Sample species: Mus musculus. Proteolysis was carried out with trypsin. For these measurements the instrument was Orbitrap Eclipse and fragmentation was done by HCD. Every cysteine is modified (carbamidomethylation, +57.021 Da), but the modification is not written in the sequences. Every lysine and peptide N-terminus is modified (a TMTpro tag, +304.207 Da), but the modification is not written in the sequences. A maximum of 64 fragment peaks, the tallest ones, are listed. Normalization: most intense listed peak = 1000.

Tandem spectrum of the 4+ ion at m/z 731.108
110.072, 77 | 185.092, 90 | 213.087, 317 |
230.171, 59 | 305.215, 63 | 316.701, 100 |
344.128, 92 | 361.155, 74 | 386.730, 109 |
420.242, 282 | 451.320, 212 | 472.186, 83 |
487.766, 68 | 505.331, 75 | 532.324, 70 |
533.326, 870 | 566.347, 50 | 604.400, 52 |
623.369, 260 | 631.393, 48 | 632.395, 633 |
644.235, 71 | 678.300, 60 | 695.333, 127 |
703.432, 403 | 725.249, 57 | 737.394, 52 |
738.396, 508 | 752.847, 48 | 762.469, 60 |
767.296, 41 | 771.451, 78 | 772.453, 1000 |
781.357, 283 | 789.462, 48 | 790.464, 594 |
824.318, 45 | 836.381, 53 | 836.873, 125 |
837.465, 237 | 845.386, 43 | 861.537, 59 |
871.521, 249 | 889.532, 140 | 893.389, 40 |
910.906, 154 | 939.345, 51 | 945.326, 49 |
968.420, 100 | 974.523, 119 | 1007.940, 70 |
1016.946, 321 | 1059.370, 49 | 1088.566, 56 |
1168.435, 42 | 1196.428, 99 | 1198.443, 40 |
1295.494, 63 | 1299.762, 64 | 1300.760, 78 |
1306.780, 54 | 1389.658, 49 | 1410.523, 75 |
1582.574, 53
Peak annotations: y1 = 451.320, y2 = 566.347, y3 = 623.369, y4 = 738.396, y5 = 837.465, y6 = 974.523, y6²⁺ = 487.766, y7 = 1088.566, y10 = 1389.658, y10²⁺ = 695.333, y11²⁺ = 752.847, y12²⁺ = 781.357, y13²⁺ = 845.386, y14²⁺ = 910.906, y15²⁺ = 968.420, y16²⁺ = 1016.946, y16³⁺ = 678.300, b1 = 420.242, b2 = 533.326, b3 = 632.395, b4 = 703.432, b5 = 790.464, b6 = 889.532, y13-H2O²⁺ = 836.381, y13-NH3²⁺ = 836.873, y16-H2O²⁺ = 1007.940, b5-H2O = 772.453, b6-H2O = 871.521, a2 = 505.331, a3 = 604.400, a5 = 762.469, a6 = 861.537, int(PD-CO) = 185.092, int(PD) = 213.087, int(PDM) = 344.128, int(PDMQ) = 472.186, int(PDMQGD) = 644.235, imm(H) = 110.072, intact tag = 305.215
Best match: DLVASVPDMQGDGEDNHVDGDK [99%]
Mods: only the fixed ones; Calculated monoisotopic mass: 2920.4006 Da; Taxon: Mus musculus; Neutral mass: 2920.403 Da; Order not shown by the fragments: G13-D15